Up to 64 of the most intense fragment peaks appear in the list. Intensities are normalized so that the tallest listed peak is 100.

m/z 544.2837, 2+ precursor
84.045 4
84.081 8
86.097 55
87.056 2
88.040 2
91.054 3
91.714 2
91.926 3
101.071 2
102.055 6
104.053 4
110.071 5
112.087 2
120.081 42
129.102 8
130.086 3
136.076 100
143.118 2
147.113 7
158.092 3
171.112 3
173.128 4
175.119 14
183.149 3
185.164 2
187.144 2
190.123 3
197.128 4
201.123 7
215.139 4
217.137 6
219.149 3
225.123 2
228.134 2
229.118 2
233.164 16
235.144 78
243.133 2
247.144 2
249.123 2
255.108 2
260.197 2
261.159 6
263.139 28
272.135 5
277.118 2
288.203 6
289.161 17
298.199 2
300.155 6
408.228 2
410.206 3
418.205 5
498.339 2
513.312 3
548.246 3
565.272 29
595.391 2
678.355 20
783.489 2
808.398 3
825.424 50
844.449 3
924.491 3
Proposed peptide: YVFIFENR (0.99)
PTMs: none; Bond coverage: 7 of 7; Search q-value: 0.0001; Source protein: Galactose-1-phosphate uridylyltransferase (galT, L7VR33)
Fragment assignments: 84.045 -> immonium E-H2O; 86.097 -> immonium L/I; 87.056 -> immonium N; 102.055 -> immonium E; 112.087 -> immonium R-NH3; 120.081 -> immonium F; 136.076 -> immonium Y; 158.092 -> y(1)-NH3; 175.119 -> y(1); 219.149 -> internal-VF-CO; 233.164 -> internal-FI-CO; 235.144 -> a(2); 247.144 -> internal-VF; 249.123 -> internal-FE-CO; 261.159 -> internal-FI; 263.139 -> b(2); 272.135 -> y(2)-NH3; 277.118 -> internal-FE; 289.161 -> y(2); 408.228 -> internal-FIF; 410.206 -> b(3); 418.205 -> y(3); 548.246 -> y(4)-NH3; 565.272 -> y(4); 678.355 -> y(5); 808.398 -> y(6)-NH3; 825.424 -> y(6); 924.491 -> y(7)

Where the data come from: Sample conditions: organism: SEM1b microbial consortium (Ruminiclostridium thermocellum, Coprothermobacter proteolyticus, Methanothermobacter thermautotrophicus and others); material: cells from culture; medium: spruce cellulose medium; time: 13 h. Digested with trypsin. The instrument in this experiment was Q Exactive; ions were fragmented by HCD.